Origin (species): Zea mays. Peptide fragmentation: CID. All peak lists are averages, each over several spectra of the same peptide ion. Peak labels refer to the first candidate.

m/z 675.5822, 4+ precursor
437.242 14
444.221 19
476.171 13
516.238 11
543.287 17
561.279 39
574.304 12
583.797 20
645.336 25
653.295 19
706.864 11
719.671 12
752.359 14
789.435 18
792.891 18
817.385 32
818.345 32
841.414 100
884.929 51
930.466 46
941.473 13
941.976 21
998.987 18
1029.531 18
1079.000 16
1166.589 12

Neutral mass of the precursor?
Computed: 2698.300 Da. Method: (m/z − 1.00728) × 4.

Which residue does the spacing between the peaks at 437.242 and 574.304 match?
The distance between the peaks is 137.062, which fits the residue mass of histidine (H), 137.059.

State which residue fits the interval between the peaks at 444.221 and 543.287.
The difference is 99.066, which corresponds to valine (V), residue mass 99.068.

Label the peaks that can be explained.
y(3) +VYR	437.24
y(4) +H	574.30
y(5) +A	645.34
y(7) +GD	817.39
y(8) +I	930.47
y(9) +V	1029.53
y(10) +H	1166.59
y(10)^2	583.80
y(12)^2 +FV	706.86
y(14)^2 +GD	792.89
y(15)^2 +P	841.41
y(15)^3	561.28
y(16)^2 +S	884.93
y(17)^2 +L	941.47
y(18)^2 +D	998.99
y(19)^2 +C[+57.0215]	1079.00
y(19)^3	719.67
b(4)	444.22
b(5) +V	543.29
b(7) +C[+57.0215]D	818.35
internal C[+57.0215]DLS	476.17
internal PGDFV	516.24
internal PGDFVH	653.30
y(17)^2 13C	941.98

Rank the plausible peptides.
MIAQVC[+57.0215]DLSPGDFVHVIGDAHVYR
Conf.: 99%
Other candidates: none